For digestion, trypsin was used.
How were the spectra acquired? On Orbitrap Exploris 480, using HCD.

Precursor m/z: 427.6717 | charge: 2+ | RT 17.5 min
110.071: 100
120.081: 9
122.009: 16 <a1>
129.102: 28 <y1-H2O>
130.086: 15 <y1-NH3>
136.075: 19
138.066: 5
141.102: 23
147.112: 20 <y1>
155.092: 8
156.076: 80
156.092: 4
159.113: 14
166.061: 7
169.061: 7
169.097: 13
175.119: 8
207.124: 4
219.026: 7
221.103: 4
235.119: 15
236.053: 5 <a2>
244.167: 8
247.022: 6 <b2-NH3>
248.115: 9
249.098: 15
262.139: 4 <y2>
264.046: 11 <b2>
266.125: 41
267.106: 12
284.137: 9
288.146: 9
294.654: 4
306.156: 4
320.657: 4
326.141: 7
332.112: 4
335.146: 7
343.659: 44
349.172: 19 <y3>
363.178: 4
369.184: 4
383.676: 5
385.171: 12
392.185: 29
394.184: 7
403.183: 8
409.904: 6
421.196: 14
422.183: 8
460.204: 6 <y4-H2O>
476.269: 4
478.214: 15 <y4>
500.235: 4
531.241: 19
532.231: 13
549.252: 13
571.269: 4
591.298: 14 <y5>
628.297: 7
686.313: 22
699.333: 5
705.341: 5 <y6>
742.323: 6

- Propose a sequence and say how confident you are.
  1. C[Methylthio]NIESDK (prob. 99%)

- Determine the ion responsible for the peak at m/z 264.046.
  The peak at m/z 264.046 is b2: the first 2 residues (CN), charge 1+.

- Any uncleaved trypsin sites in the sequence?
  No missed sites.

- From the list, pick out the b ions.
  b2.